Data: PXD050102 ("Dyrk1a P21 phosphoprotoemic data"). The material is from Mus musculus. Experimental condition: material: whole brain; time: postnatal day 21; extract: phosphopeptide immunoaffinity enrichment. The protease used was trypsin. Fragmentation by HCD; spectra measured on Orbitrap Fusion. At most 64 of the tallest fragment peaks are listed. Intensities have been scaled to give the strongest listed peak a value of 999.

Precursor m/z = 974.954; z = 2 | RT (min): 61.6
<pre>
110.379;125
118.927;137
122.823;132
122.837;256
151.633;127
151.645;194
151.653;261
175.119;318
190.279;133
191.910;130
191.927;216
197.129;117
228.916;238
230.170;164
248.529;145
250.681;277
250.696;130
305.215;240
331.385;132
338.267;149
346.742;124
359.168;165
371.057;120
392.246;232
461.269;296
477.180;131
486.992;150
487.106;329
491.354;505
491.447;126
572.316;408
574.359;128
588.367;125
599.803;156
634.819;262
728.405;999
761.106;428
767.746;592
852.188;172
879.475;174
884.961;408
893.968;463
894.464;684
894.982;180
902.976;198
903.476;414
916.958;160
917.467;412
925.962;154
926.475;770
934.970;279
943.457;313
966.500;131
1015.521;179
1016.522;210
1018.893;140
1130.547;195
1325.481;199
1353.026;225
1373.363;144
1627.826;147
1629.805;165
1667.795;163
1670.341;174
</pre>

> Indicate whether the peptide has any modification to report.
Yes, it is modified: a TMTpro tag on the N-terminus, phosphorylation on S2 and oxidation on M4.

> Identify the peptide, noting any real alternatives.
[+304.2071]-SS[+79.9663]LM[+15.9949]DTADGVPVNSR
Match confidence: 98%
Next best: none in contention

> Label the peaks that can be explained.
y1 at 175.119 | cleaved tag at 305.215 | y3-NH3 at 359.168 | b1 at 392.246 | b2-H3PO4 at 461.269 | y5 at 572.316 | b3-H3PO4 at 574.359 | y7 at 728.405 | prec-H3PO4++ at 925.962 | y10 at 1015.521 | y10 iso1 at 1016.522 | y11 at 1130.547

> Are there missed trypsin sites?
No missed cleavages.

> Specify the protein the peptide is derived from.
Disco-interacting protein 2 homolog B (Dip2b, Q3UH60), residues 255 to 269.

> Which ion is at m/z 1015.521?
mz=1015.521; ion=y10; description=the last 10 residues (TADGVPVNSR), charge 1+

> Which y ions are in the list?
y1, y5, y7, y10 and y11.